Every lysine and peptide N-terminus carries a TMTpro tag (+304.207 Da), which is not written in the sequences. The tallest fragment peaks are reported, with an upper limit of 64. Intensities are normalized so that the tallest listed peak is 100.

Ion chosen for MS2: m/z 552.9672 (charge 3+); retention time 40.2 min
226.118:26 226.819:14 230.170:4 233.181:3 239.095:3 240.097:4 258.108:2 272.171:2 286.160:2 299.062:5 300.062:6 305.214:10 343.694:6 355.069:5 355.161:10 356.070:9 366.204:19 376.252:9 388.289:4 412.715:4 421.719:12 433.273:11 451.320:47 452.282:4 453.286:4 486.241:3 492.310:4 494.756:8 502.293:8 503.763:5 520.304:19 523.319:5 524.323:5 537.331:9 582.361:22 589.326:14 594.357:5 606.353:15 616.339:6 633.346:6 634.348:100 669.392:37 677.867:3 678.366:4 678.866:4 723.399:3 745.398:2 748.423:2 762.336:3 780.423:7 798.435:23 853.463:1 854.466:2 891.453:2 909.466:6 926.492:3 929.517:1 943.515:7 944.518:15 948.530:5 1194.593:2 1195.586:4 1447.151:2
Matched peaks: 226.118 -> PQ internal, 240.097 -> QE-18 internal, 258.108 -> QE internal, 305.214 -> cleaved tag, 355.161 -> PQE internal, 376.252 -> b1, 433.273 -> b2, 451.320 -> y1, 492.310 -> a3, 502.293 -> b3-18, 503.763 -> y6-17^2, 520.304 -> b3, 582.361 -> y2, 606.353 -> a4, 616.339 -> b4-18, 634.348 -> b4, 669.392 -> y3, 780.423 -> y4-18, 798.435 -> y4, 909.466 -> y5-17, 926.492 -> y5
Assignment: AGSNPQESMK
How sure: 0.99
Modifications: only the fixed ones
Calculated mass: 1655.8798 Da
Precursor error: -0.0 ppm
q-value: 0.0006
Protein match: TadB protein (TadB, Q6MRH4)
Taxon: Bdellovibrio bacteriovorus
Observed mass: 1655.880 Da

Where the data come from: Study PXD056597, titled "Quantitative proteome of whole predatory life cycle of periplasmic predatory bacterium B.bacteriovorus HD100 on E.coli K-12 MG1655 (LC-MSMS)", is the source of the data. Species sampled: Bdellovibrio bacteriovorus HD100. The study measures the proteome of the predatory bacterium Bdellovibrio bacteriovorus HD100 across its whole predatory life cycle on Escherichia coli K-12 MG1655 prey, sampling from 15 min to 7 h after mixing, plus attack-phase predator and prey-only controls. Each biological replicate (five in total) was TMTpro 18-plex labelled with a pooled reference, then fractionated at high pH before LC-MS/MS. Recorded for this sample: strain: HD100 and K-12 MG1655; material: cell pellet; genotype: wild type; medium: Ca/HEPES buffer. The digest was prepared with trypsin. Spectra were acquired on Orbitrap Fusion Lumos.